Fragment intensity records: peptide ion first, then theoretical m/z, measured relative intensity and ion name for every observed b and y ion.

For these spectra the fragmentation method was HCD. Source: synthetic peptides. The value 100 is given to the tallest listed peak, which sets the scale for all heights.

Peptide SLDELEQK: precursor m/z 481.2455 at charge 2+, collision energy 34
- 147.113 | 11 [y1]
- 201.123 | 44 [b2]
- 259.153 | 3 [y4++]
- 275.171 | 37 [y2]
- 316.150 | 11 [b3]
- 404.214 | 16 [y3]
- 437.729 | 1 [y7++]
- 445.193 | 3 [b4]
- 517.298 | 29 [y4]
- 558.277 | 1 [b5]
- 646.341 | 23 [y5]
- 761.368 | 100 [y6]
- 874.452 | 3 [y7]

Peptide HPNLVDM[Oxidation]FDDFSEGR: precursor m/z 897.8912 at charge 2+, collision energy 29
- 175.119 | 4 [y1]
- 232.140 | 14 [y2]
- 235.119 | 100 [b2]
- 349.162 | 3 [b3]
- 361.183 | 2 [y3]
- 448.215 | 3 [y4]
- 561.314 | 8 [b5]
- 595.283 | 34 [y5]
- 676.341 | 8 [b6]
- 710.310 | 24 [y6]
- 825.337 | 4 [y7]
- 829.362 | 80 [y14++]
- 972.406 | 10 [y8]
- 1085.472 | 3 [b9]
- 1119.441 | 17 [y9]
- 1200.499 | 4 [b10]
- 1234.468 | 17 [y10]
- 1333.536 | 12 [y11]
- 1446.621 | 13 [y12]
- 1560.663 | 24 [y13]
- 1657.716 | 7 [y14]

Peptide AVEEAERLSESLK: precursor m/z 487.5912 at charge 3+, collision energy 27
- 147.113 | 2 [y1]
- 171.113 | 9 [b2]
- 260.197 | 1 [y2]
- 300.155 | 1 [b3]
- 347.229 | 2 [y3]
- 416.748 | 1 [y7++]
- 429.198 | 1 [b4]
- 476.271 | 1 [y4]
- 481.269 | 2 [y8++]
- 516.788 | 6 [y9++]
- 563.304 | 1 [y5]
- 581.309 | 14 [y10++]
- 645.830 | 100 [y11++]
- 676.388 | 1 [y6]
- 695.365 | 8 [y12++]

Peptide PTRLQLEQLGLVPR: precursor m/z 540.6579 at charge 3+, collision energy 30
- 175.119 | 3 [y1]
- 199.108 | 1 [b2]
- 271.176 | 1 [y5++]
- 272.172 | 13 [y2]
- 298.679 | 13 [b5++]
- 327.719 | 2 [y6++]
- 355.221 | 12 [b6++]
- 371.240 | 13 [y3]
- 419.743 | 18 [b7++]
- 468.293 | 2 [b4]
- 483.772 | 33 [b8++]
- 484.324 | 10 [y4]
- 540.314 | 7 [b9++]
- 541.346 | 100 [y5]
- 568.825 | 2 [b10++]
- 596.352 | 19 [b5]
- 654.430 | 35 [y6]
- 709.436 | 13 [b6]
- 711.433 | 2 [y12++]
- 761.957 | 6 [y13++]
- 782.488 | 17 [y7]
- 838.478 | 28 [b7]
- 911.531 | 5 [y8]
- 966.537 | 25 [b8]
- 1024.615 | 1 [y9]
- 1079.621 | 1 [b9]
- 1136.642 | 2 [b10]

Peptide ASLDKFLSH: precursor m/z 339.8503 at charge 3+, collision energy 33
- 156.077 | 100 [y1]
- 159.076 | 7 [b2]
- 243.109 | 49 [y2]
- 316.182 | 4 [y5++]
- 356.193 | 16 [y3]
- 430.237 | 2 [y7++]
- 503.261 | 13 [y4]
- 631.356 | 4 [y5]
- 746.383 | 7 [y6]

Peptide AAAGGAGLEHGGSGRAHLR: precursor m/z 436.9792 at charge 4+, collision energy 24
- 143.081 | 29 [b2]
- 214.119 | 4 [b3]
- 304.170 | 3 [y9+++]
- 449.573 | 13 [y13+++]
- 455.752 | 7 [y9++]
- 473.252 | 6 [y14+++]
- 492.259 | 28 [y15+++]
- 511.266 | 86 [y16+++]
- 524.281 | 21 [y10++]
- 534.945 | 100 [y17+++]
- 588.803 | 14 [y11++]
- 645.345 | 4 [y12++]
- 673.855 | 14 [y13++]
- 737.885 | 8 [y15++]
- 766.395 | 5 [y16++]